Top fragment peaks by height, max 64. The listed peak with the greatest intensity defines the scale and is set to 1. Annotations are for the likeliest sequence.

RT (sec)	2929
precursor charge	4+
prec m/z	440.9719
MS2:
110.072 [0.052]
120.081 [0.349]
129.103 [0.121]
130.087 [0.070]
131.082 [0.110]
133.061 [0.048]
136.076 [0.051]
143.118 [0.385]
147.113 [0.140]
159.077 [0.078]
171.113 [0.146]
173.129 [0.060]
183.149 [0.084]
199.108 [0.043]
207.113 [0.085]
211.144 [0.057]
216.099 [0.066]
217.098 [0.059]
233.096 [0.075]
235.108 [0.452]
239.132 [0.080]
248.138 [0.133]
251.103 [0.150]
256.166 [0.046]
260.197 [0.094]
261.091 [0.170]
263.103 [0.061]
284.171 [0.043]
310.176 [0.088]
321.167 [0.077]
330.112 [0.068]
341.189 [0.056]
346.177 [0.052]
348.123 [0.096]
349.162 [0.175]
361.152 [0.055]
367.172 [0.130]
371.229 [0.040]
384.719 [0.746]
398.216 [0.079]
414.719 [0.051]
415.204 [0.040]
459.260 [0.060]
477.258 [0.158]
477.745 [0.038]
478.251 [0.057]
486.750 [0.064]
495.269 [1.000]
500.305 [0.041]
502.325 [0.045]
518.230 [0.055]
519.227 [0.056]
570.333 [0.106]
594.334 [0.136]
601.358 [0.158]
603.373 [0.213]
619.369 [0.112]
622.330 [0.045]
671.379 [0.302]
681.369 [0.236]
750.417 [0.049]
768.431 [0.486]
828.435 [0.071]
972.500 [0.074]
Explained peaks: {"y1": 147.11, "y2": 284.17, "y3": 341.19, "y4": 398.22, "y5": 495.27, "y5²⁺": 248.14, "y6": 594.33, "y7": 681.37, "y8": 828.44, "y8²⁺": 414.72, "y10": 972.50, "y10²⁺": 486.75, "y13²⁺": 622.33, "b2": 171.11, "b5": 518.23, "y1-H2O": 129.10, "y1-NH3": 130.09, "y10-H2O²⁺": 477.75, "a2": 143.12, "SAG internal": 216.10, "MES-H2O internal": 330.11, "MES internal": 348.12, "PGGH internal": 349.16, "imm H": 110.07, "imm F": 120.08}
Interpretation: GLMESISAGSFSVPGGHK (99%)
Calculated mass: 1759.8563 Da
Share of listed intensity explained: 43%
Bonds covered: 11 of 17
Protein match: Guanylate-binding protein 6 (GBP6, Q6ZN66)
Precursor neutral mass: 1759.858 Da
Residues the ladder does not order: G1-L2, M3-S5, I6-A8, G9-S10

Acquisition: The biological source of the sample is Homo sapiens. The proteins were cleaved with trypsin. Fragmentation was carried out by HCD.